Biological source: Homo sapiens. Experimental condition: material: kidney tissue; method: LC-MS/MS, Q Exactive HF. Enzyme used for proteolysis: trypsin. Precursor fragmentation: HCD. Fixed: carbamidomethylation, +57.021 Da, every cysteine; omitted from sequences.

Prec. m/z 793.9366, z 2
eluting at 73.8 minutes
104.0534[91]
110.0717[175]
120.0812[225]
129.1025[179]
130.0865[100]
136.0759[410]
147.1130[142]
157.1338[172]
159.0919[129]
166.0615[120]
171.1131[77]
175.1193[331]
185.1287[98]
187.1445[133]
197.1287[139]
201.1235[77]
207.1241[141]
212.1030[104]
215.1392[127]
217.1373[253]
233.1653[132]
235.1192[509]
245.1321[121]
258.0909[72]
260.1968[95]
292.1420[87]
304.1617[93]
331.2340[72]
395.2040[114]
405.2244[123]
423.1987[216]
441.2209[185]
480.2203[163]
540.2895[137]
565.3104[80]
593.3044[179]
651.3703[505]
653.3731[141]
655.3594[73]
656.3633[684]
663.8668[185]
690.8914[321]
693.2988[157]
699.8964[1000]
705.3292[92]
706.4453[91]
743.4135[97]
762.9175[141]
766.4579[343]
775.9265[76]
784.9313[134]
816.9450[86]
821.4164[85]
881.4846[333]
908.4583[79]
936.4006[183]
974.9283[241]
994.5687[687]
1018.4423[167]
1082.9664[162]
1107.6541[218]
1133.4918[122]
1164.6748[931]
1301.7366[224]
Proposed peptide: TSPHGILDILVHER
Estimated probability: 99%
Mods: none
Calculated mass: 1585.8576 Da
Explained intensity: 58%
Cleavages seen: 13 of 13
Source protein: Protein ELYS (AHCTF1, Q8WYP5)
Measured neutral mass: 1585.859 Da
Order not shown by the fragments: none
What each peak is:
175.1193  y(1)
304.1617  y(2)
441.2209  y(3)
540.2895  y(4)
653.3731  y(5)
766.4579  y(6)
881.4846  y(7)
994.5687  y(8)
1107.6541  y(9)
1164.6748  y(10)
1301.7366  y(11)
651.3703  y(11)^2
699.8964  y(12)^2
743.4135  y(13)^2
423.1987  b(4)
480.2203  b(5)
593.3044  b(6)
821.4164  b(8)
690.8914  y(12)-H2O^2
395.2040  a(4)
565.3104  a(6)
784.9313  precursor-H2O^2
171.1131  int(GI)
207.1241  int(PH-CO)
235.1192  int(PH)
292.1420  int(PHG)
405.2244  int(PHGI)
110.0717  imm. H